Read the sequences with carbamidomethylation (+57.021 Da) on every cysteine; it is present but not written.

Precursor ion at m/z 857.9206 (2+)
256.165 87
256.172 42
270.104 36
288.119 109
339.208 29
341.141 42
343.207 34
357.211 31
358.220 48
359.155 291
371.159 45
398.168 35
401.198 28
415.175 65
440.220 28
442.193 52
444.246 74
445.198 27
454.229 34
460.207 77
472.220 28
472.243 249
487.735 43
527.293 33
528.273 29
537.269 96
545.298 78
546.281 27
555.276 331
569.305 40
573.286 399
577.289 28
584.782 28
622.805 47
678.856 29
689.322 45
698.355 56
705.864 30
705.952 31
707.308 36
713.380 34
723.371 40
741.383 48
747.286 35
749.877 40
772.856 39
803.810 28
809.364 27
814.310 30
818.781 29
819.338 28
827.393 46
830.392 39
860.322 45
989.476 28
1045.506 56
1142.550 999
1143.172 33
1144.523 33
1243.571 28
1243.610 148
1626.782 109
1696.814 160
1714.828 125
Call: SEAALTPAFEEPEAPR, probability 99%
Mods: none
Calculated monoisotopic mass: 1713.8210 Da
Mass error: +3.3 ppm
Bonds covered: 12 of 15
Residues the ladder does not order: S1-E2, A14-R16
Labelled peaks:
mz,ion
256.165,internal AAL
270.104,b3-H2O
288.119,b3
341.141,b4-H2O
343.207,y3
357.211,internal AALT
359.155,b4
444.246,a5
454.229,b5-H2O
472.243,b5
487.735,y8 2+
545.298,a6
555.276,b6-H2O
569.305,y5
573.286,b6
678.856,y12 2+
698.355,y6
713.380,a8
723.371,b8-H2O
741.383,b8
749.877,y14 2+
809.364,y7-H2O
827.393,y7
1045.506,y9
1142.550,y10
1243.571,b12
1243.610,y11
1714.828,precursor

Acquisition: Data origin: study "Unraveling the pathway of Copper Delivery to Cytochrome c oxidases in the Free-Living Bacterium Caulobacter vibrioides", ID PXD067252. The sample material stems from Caulobacter vibrioides NA1000. Conditions of this sample: strain: NA1000; material: whole cells. Proteins were proteolysed with trypsin. For these measurements the instrument was timsTOF Pro.